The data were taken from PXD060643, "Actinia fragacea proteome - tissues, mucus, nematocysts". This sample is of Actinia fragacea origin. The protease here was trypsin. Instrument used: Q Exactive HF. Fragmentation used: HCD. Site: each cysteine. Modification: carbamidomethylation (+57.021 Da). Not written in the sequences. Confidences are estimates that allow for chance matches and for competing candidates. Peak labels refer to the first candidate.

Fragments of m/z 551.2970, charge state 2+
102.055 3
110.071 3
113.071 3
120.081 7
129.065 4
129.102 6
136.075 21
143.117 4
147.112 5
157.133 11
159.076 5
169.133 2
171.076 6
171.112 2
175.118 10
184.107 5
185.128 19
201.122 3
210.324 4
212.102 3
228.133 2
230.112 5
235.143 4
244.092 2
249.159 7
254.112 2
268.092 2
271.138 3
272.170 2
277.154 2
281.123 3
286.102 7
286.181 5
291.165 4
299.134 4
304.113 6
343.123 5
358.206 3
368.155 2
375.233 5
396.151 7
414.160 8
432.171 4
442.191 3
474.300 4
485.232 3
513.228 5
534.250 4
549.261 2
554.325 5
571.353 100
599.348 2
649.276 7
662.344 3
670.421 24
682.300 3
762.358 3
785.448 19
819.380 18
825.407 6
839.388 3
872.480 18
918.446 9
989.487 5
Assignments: y5+ (571.35), y6+ (670.42), y7+ (785.45), y8+ (872.48), y1+ (175.12), b5-H2O+ (414.16), internal-TSD-H2O (286.10), internal-TSD (304.11), b3+ (230.11), y5-NH3+ (554.33), y5++ (286.18), b6-H2O+ (513.23), y3+ (375.23), internal-GT (159.08), y4+ (474.30), b2+ (129.07), b4-H2O+ (299.13), b5+ (432.17), b3-H2O+ (212.10), y3-NH3+ (358.21), internal-SL (201.12)
Peptide: AGTSDVPVSLR (confidence 99%)
PTMs: none; Chemical formula: C46H80N14O17; Calculated mass: 1100.5826 Da; Bonds covered: 8 of 10; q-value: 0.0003; Source protein: Uncharacterized protein LOC116307851 (LOC116307851, A0A6P8J899); Residues: 785-795; Precursor neutral mass: 1100.579 Da; Residues whose order the peaks leave open: A1-G2, S9-L10
Probable second peptide in the scan: IAVGIDNESGK [z=2] - y1+ (147.11), b2+ (185.13), y3+ (291.17), y5+ (534.25), y6+ (649.28), y7+ (762.36), y8+ (819.38), y9+ (918.45), y10+ (989.49)